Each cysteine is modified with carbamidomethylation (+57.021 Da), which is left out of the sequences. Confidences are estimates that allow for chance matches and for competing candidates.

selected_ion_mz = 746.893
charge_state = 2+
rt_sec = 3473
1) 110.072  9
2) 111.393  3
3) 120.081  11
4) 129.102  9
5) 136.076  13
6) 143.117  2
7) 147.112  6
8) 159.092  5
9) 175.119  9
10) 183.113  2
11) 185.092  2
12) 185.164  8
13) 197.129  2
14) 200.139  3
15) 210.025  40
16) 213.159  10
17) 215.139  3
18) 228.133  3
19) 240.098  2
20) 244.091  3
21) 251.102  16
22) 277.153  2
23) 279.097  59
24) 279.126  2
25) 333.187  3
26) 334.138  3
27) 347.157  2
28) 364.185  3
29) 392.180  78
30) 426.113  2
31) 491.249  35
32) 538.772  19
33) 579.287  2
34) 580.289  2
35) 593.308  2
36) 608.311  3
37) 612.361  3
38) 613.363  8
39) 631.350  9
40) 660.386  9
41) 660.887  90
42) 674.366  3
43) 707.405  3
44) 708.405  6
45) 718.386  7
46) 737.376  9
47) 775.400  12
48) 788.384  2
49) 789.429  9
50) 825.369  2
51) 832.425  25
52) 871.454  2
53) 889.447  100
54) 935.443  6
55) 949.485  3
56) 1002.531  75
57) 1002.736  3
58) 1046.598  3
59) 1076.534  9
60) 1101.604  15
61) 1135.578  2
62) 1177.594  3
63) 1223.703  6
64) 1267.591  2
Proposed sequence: DYLVIGGGSGGLASAR
How sure: 0.99
Bonds covered: 9 of 15
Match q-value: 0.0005
Protein match: Glutathione reductase, mitochondrial (GSR, P00390)
Organism: Homo sapiens
Precursor neutral mass: 1491.771 Da
Stretches of unproven order: D1-Y2, G10-A13, S14-A15
Assigned peaks: y_1 175.119, y_3 333.187, y_7 631.350, y_10 832.425, y_11 889.447, y_12 1002.531, y_13 1101.604, b_2 279.097, b_3 392.180, b_4 491.249, b_8 775.400, a_2 251.102, a_3 364.185, internal LV-28 185.164, internal LV 213.159, internal IGG 228.133, internal YL 277.153, imm. Y 136.076

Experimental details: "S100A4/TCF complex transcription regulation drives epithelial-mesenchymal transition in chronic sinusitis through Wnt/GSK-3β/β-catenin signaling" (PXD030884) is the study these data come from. Biological source: Homo sapiens. Experimental condition: material: nasal mucosa tissue; clinical group: chronic rhinosinusitis. The peptides come from proteins digested with trypsin. The fragmentation method was HCD, and the measurements were made on Q Exactive HF.